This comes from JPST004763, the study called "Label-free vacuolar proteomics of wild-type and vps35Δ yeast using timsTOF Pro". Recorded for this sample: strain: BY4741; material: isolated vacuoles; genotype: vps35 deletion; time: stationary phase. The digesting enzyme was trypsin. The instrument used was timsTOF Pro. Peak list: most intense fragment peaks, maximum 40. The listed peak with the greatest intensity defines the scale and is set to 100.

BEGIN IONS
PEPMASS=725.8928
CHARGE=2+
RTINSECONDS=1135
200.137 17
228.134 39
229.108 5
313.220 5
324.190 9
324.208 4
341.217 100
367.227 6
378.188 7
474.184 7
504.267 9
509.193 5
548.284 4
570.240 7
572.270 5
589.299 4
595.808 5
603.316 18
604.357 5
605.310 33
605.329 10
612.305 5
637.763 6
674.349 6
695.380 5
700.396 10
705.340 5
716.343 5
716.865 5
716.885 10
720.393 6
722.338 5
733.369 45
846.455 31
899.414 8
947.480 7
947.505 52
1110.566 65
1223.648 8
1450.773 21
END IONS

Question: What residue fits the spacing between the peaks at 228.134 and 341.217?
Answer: The gap amounts to 113.083; the matching residue is leucine or isoleucine (L/I) at residue mass 113.084.

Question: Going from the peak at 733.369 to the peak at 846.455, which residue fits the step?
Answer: For a gap of 113.086, the match is leucine or isoleucine (L/I), with residue mass 113.084.

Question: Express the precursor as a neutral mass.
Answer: Mass (neutral) 1449.771 Da, computed as (m/z − 1.00728) × 2.

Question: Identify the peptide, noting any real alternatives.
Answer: NLIYTLQTDELK
Chance of being right: 0.99
Competing matches: none

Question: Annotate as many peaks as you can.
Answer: y4 at 504.267 | y5 at 605.310 | y6 at 733.369 | y7 at 846.455 | y9 at 1110.566 | y10 at 1223.648 | b2 at 228.134 | b3 at 341.217 | b5 at 605.329 | b8 at 947.505 | y6-NH3 at 716.343 | y10-H2O++ at 603.316 | b3-NH3 at 324.190 | b6-H2O at 700.396 | a2 at 200.137 | a3 at 313.220 | prec-H2O++ at 716.885 | prec at 1450.773 | internal-QTDE at 474.184

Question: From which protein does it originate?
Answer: Inorganic phosphate transporter PHO87 (PHO87, P25360), residues 27 to 38.